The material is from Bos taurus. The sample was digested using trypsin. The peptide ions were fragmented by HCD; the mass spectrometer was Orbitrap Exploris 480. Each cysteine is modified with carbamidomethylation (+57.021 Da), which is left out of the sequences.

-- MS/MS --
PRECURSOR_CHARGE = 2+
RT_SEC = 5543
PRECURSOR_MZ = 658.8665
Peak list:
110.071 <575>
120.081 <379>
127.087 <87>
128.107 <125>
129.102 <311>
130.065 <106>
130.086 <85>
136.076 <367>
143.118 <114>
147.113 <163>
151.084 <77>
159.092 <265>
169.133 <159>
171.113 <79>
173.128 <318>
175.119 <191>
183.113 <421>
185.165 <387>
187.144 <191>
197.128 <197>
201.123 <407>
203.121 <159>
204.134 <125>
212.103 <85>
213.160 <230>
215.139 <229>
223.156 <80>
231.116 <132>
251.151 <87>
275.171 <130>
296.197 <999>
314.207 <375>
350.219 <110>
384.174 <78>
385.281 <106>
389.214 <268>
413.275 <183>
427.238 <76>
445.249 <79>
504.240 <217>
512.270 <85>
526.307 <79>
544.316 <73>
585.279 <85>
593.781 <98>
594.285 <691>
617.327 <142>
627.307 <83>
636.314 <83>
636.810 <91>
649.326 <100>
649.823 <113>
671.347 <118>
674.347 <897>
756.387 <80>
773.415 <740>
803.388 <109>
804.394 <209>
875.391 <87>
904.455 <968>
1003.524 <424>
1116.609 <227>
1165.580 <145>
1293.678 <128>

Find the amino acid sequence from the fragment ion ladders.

The precursor's neutral mass is 1315.718 Da, given m/z 658.8665 and charge 2+.

y ladder, starting at 19.018 for water plus a proton, read from the C-terminus:
y1 147.113: +128.095 = K
y2 204.134: +57.021 = G
y3 275.171: +71.037 = A
y4 389.214: +114.043 = N
y5 504.240: +115.026 = D
y6 617.327: +113.087 = L/I
y7 674.347: +57.020 = G
y8 773.415: +99.068 = V
y9 904.455: +131.040 = M
y10 1003.524: +99.069 = V
y11 1116.609: +113.085 = L/I
Remainder from the last y ion to MH+: 200.12 = a gap (could be L/I + S, or T + V, in either order)

Reading the b ions from the N-terminus, with a proton (1.007) as the start:
b2 201.123: +200.116 = a gap (could be L/I + S, or T + V, in either order)
b3 314.207: +113.084 = L/I
b4 413.275: +99.068 = V
b5 544.316: +131.041 = M

So far the sequence reads [200.116 Da]LVMVGLDNAGK, with masses in place of the unread parts. I and L are not distinguished.

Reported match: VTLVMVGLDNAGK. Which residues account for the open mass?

200.116: VT, 200.116 by calculation
Peptide mass: 1315.717 Da (calculated).

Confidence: 99%
Ions assigned: y1-H2O (129.10); y1-NH3 (130.09); int. GL-CO (143.12); y1 (147.11); int. GL (171.11); a2 (173.13); b2-H2O (183.11); int. LV-CO (185.17); int. TL-CO (187.14); int. TL-H2O (197.13); b2 (201.12); int. VM-CO (203.12); y2 (204.13); int. LV (213.16); int. TL (215.14); int. VM (231.12); y3 (275.17); b3-H2O (296.20); b3 (314.21); a4 (385.28); y4 (389.21); b4 (413.28); int. TLVM (445.25); y5 (504.24); b5-H2O (526.31); b5 (544.32); y6 (617.33); y7 (674.35); y8-NH3 (756.39); y8 (773.42); y9 (904.46); y10 (1003.52); y11 (1116.61)